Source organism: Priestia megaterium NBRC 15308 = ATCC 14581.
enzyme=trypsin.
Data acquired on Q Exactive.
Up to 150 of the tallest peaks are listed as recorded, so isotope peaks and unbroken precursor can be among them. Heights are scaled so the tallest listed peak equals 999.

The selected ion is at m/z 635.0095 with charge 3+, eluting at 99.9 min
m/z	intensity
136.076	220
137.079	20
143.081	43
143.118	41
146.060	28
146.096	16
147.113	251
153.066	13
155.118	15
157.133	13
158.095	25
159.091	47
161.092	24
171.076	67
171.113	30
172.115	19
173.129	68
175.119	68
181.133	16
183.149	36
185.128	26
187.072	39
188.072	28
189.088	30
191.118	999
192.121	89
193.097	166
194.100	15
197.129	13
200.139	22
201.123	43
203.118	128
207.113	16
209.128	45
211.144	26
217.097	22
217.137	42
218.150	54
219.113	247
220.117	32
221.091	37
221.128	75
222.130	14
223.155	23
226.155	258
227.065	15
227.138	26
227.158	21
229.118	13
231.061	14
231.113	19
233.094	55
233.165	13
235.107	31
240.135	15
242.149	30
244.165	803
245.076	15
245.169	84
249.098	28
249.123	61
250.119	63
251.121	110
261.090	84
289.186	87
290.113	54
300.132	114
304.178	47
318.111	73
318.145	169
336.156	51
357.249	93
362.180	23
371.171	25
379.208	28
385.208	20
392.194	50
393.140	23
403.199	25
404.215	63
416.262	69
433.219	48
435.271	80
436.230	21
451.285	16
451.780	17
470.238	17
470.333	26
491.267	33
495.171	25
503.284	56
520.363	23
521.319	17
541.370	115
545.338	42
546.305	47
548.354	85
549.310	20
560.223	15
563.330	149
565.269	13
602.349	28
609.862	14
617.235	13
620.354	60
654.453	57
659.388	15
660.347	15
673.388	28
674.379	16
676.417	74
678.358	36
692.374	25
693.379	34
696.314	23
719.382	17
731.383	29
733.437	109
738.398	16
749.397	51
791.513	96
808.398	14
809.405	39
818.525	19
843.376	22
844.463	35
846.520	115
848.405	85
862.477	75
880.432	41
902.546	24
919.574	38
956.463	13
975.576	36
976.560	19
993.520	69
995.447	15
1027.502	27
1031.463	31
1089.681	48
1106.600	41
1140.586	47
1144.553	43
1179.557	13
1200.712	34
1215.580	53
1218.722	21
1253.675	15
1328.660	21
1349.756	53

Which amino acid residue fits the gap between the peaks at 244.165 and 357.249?
The interval measures 113.084 and matches leucine or isoleucine (L/I), residue mass 113.084.

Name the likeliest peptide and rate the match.
AFSTFMEGLQHIALLPK
How sure: firm
Competing matches: none close

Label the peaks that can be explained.
| m/z | ion |
|---|---|
| 147.11 | y1+ |
| 191.12 | a2+ |
| 192.12 | a2+ isotope |
| 219.11 | b2+ |
| 220.12 | b2+ isotope |
| 226.16 | y2-H2O+ |
| 227.14 | y2-NH3+ |
| 227.16 | y2-H2O+ isotope |
| 244.17 | y2+ |
| 245.17 | y2+ isotope |
| 318.11 | int(MEG) |
| 318.15 | int(FST-H2O) |
| 336.16 | int(FST) |
| 357.25 | y3+ |
| 379.21 | int(LQH) |
| 435.27 | int(HIAL) |
| 436.23 | int(GLQH) |
| 451.78 | y8-NH3++ |
| 470.33 | y4+ |
| 541.37 | y5+ |
| 545.34 | y10++ |
| 609.86 | y11++ |
| 654.45 | y6+ |
| 791.51 | y7+ |
| 902.55 | y8-NH3+ |
| 919.57 | y8+ |
| 1089.68 | y10+ |
| 1200.71 | y11-H2O+ |
| 1218.72 | y11+ |
| 1349.76 | y12+ |
Probable second peptide in the scan: SPVWPLGIEDDEFIQR, charge 3, m/z 634.32; its peaks: y1+ 175.12, y3+ 416.26, b4+ 470.24, y4+ 563.33, y5+ 692.37